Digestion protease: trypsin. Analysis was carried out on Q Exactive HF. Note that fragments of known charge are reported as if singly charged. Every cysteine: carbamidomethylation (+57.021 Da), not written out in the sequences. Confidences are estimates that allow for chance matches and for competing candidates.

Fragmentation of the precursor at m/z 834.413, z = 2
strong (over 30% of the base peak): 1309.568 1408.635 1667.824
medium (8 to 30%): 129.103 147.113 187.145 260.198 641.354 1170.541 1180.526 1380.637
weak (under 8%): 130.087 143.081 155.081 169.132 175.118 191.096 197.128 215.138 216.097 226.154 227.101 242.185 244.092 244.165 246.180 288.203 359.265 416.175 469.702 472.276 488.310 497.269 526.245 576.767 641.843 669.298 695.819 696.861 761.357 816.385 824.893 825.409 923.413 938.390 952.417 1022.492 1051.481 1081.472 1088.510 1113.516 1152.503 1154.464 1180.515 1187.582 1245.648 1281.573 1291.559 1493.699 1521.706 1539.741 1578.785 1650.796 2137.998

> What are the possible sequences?
AAEDHREEIEEVLK (prob. 99%)

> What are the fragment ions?
y1-H2O 129.103; y1-NH3 130.087; b2 143.081; y1 147.113; y2-H2O 242.185; y2 260.198; y3 359.265; b8++ 469.702; y4 488.310; b9++ 526.245; b12-H2O++ 695.819; b13++ 761.357; prec-H2O++ 825.409; b8 938.390; b9 1051.481; b10 1180.526; a11 1281.573; b11-H2O 1291.559; b11 1309.568; a12 1380.637; b12 1408.635; b13 1521.706; y13-H2O 1578.785; prec 1667.824